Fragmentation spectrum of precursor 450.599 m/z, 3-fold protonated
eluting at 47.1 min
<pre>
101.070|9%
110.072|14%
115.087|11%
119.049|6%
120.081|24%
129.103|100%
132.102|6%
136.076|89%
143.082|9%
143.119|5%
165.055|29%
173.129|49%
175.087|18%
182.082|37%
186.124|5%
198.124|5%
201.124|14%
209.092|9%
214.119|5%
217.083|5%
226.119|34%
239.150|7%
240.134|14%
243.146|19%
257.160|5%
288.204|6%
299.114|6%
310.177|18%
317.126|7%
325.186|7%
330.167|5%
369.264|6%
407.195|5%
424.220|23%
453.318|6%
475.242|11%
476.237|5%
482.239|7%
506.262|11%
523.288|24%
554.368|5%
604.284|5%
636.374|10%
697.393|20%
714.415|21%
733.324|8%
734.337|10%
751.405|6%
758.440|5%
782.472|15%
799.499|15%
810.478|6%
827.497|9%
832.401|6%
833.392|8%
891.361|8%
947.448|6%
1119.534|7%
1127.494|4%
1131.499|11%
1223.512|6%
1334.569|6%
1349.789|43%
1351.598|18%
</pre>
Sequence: KQKITDIVNKY (almost certain)
Explained intensity: 41%
Cleavages seen: 7 of 10
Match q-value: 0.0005
Ions assigned: 101.070 Q immonium, 120.081 b2-H2O^2, 136.076 Y immonium, 182.082 y1, 239.150 b2-H2O, 240.134 b2-NH3, 257.160 b2, 310.177 y2, 330.167 int ITD, 407.195 y3-NH3, 424.220 y3, 506.262 y4-NH3, 523.288 y4, 636.374 y5, 697.393 b6-NH3, 714.415 b6, 751.405 y6, 810.478 b7-NH3, 827.497 b7, 1349.789 prec

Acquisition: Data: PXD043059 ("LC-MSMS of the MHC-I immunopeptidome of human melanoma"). Sample origin: Homo sapiens. Sample details: extract: MHC class I immunoprecipitated peptides. The analysis was done without digesting the sample with a protease. MS used: orbitrap.